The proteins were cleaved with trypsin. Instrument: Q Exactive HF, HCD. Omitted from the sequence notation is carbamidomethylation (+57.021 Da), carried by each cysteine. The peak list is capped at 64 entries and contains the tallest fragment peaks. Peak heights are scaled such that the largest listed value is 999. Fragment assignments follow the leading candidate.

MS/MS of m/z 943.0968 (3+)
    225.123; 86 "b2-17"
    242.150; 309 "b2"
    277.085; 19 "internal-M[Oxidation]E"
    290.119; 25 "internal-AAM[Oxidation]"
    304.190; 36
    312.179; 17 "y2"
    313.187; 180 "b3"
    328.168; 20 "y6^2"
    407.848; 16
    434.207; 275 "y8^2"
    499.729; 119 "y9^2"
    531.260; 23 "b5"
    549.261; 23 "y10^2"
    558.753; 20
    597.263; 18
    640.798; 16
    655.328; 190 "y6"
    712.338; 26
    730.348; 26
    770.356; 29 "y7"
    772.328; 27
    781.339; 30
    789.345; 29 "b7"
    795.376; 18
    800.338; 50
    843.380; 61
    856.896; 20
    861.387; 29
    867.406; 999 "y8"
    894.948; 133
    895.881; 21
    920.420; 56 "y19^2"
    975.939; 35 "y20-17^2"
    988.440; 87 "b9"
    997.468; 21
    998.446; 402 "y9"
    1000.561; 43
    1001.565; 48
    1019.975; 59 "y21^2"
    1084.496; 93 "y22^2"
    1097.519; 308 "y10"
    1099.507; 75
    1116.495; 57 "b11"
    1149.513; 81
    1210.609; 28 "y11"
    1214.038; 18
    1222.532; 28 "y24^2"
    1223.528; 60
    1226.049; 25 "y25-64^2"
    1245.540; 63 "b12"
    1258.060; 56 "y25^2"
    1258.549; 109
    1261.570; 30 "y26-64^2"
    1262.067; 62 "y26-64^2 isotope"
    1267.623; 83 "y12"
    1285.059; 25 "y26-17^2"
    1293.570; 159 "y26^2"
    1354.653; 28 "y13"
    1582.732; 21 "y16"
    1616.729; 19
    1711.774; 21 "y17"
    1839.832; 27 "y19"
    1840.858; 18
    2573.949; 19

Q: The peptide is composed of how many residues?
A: Length: 28 residues.

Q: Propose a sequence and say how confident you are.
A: LQAAM[Oxidation]EEAQGAEGGNSGIVMPDGSQARH - confident, 99%

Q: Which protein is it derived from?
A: Protein-export protein SecB (secB, Q0KET5), residues 145 to 172.